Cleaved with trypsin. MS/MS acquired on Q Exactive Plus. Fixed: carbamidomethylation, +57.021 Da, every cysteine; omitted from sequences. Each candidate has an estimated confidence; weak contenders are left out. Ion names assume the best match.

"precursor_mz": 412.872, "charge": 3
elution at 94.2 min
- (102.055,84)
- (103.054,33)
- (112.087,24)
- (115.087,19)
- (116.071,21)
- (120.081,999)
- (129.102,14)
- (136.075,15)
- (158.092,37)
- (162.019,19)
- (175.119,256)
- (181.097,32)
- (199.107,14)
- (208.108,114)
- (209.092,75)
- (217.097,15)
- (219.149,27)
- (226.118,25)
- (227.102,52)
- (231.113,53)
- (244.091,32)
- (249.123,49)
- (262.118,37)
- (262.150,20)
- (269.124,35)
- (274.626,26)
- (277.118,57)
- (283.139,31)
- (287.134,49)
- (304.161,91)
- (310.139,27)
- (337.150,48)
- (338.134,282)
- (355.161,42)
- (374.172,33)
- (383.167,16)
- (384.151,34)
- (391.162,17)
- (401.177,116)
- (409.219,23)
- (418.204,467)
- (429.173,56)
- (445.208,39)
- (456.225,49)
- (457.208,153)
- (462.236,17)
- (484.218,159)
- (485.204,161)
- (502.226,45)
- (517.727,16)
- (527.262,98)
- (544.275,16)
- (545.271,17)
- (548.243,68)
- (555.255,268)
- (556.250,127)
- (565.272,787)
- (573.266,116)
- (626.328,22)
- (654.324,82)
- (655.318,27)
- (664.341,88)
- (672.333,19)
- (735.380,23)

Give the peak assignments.
120.081 = imm F, 565.272 = y4, 418.204 = y3, 338.134 = b3-NH3, 555.255 = b5-H2O, 175.119 = y1, 485.204 = b4-NH3, 484.218 = b4-H2O, 573.266 = b5, 401.177 = y3-NH3, 208.108 = b2-H2O, 304.161 = y2, 664.341 = y5, 102.055 = imm E, 654.324 = b6-H2O, 209.092 = b2-NH3, 548.243 = y4-NH3, 277.118 = internal EF, 227.102 = internal PE, 287.134 = y2-NH3, 249.123 = internal EF-CO, 337.150 = b3-H2O, 502.226 = b4, 355.161 = b3, 445.208 = internal PEFA, 262.118 = internal FN, 158.092 = y1-NH3, 374.172 = internal PEF, 244.091 = internal NE, 283.139 = y4²⁺, 274.626 = y4-NH3²⁺, 226.118 = b2, 112.087 = imm R-NH3, 735.380 = y6, 672.333 = b6, 545.271 = a5, 391.162 = internal FNE, 544.275 = internal PEFAV, 199.107 = internal PE-CO

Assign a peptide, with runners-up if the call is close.
- QPEFAVFNER	99%

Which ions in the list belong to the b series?
b2, b3, b4, b5 and b6.

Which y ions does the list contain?
y1, y2, y3, y4, y5 and y6.

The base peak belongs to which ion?
m/z 120.081, ion imm F, the immonium ion of phenylalanine.